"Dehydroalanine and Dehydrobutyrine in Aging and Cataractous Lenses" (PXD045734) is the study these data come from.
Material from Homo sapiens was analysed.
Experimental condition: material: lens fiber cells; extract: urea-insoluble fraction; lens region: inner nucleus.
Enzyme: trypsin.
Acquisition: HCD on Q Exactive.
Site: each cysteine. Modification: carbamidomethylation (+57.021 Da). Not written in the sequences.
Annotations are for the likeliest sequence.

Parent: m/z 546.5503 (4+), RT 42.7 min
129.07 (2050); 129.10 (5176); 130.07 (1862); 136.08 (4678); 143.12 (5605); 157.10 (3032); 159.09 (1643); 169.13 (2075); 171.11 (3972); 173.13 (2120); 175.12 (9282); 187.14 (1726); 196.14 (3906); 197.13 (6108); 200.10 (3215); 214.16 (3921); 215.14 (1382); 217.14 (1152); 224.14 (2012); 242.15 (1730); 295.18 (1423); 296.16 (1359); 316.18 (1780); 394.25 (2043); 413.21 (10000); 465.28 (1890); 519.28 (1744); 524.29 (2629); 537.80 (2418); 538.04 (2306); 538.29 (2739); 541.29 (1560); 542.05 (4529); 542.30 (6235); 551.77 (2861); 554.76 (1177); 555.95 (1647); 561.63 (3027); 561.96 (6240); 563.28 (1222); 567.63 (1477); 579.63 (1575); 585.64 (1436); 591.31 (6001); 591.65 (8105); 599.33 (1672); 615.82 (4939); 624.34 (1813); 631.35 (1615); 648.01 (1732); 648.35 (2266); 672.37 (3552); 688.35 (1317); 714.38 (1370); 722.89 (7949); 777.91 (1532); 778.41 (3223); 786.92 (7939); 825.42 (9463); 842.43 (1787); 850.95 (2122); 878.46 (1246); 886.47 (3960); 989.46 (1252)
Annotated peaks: 175.12 [y1], 631.35 [y4], 316.18 [y4(2+)], 551.77 [y8(2+)], 615.82 [y9(2+)], 672.37 [y10(2+)], 722.89 [y11(2+)], 786.92 [y12(2+)], 850.95 [y13(2+)], 567.63 [y13(3+)], 886.47 [y14(2+)], 591.31 [y14(3+)], 624.34 [y15(3+)], 648.01 [y16(3+)], 242.15 [b2], 842.43 [y6-NH3], 777.91 [y12-H2O(2+)], 778.41 [y12-NH3(2+)], 224.14 [b2-H2O], 295.18 [b3-H2O], 296.16 [b3-NH3], 394.25 [b4-H2O], 465.28 [b5-H2O], 214.16 [a2], 542.05 [precursor-H2O(4+)], 542.30 [precursor-NH3(4+)], 143.12 [int(AV-CO)], 171.11 [int(AV)], 187.14 [int(TL-CO)], 197.13 [int(TL-H2O)], 200.10 [int(AQ)], 215.14 [int(TL)], 136.08 [imm(Y)], 591.65 [y14(3+) isotope], 648.35 [y16(3+) isotope]
Putative peptide: QLAVAQQTLKNELDRYHR (confidence 99%)
PTMs: none
Elemental formula: C94H155N31O29
Error: +5.2 ppm
Bonds covered: 11 of 17
Protein: Filensin (BFSP1, Q12934)
Protein positions: 294-311
Taxon: Homo sapiens
Residues the ladder does not order: Q1-L2, N11-D14, R15-H17